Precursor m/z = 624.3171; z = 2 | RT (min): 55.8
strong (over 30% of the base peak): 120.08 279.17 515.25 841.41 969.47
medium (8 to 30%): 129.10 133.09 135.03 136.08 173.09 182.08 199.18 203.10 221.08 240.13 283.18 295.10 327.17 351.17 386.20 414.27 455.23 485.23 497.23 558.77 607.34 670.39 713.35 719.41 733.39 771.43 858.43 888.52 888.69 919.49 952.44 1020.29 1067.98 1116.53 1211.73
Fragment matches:
* 279.17 = y2 +FI
* 733.39 = y6
* 386.20 = b3 +KEQ
* 515.25 = b4 +E
* 713.35 = b6 +PT
* 841.41 = b7 +Q
* 969.47 = b8 +Q
* 485.23 = b8^2+
* 1116.53 = b9 +F
* 558.77 = b9^2+
* 240.13 = b2-18
* 497.23 = b4-18
* 952.44 = b8-17
* 327.17 = internal PTQ
* 455.23 = internal PTQQ
* 120.08 = immonium F
Assignment: KEQEPTQQFI (0.99)
Theoretical neutral mass: 1246.6194 Da
Mass error: +0.2 ppm
Explained intensity: 56%
Cleavages seen: 6 of 9
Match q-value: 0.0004
Source protein: Granzyme B (GZMB, P10144)
Protein's organism: Homo sapiens
Measured neutral mass: 1246.620 Da
Order not shown by the fragments: K1-Q3, P5-T6

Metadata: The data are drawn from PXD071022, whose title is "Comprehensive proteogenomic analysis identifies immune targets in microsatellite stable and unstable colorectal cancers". In terms of species, the sample is from Homo sapiens. Experimental condition: material: primary tumor tissue (large intestine); clinical group: mucinous adenocarcinoma; extract: HLA class I peptides (W6/32 immunoprecipitation). Undigested sample; no protease applied. What were the spectra measured on? Orbitrap Ascend.